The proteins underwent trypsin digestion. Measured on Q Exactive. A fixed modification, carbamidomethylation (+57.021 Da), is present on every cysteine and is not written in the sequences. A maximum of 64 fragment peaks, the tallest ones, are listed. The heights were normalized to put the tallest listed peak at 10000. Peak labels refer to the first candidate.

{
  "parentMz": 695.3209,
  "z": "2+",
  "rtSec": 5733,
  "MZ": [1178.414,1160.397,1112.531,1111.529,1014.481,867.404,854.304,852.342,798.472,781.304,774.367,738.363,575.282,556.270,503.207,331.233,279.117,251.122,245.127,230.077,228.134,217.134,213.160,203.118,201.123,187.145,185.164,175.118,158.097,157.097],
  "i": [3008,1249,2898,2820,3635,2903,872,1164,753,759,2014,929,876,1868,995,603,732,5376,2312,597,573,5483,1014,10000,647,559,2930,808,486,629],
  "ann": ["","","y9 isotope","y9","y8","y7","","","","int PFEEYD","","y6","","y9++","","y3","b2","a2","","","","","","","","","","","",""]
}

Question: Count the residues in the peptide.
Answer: Its length is 11 residues.

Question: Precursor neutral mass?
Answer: The m/z less the proton mass (1.00728), all multiplied by 2, is 1388.627 Da.

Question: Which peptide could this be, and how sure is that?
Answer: FMPFEEYDAIK (99%)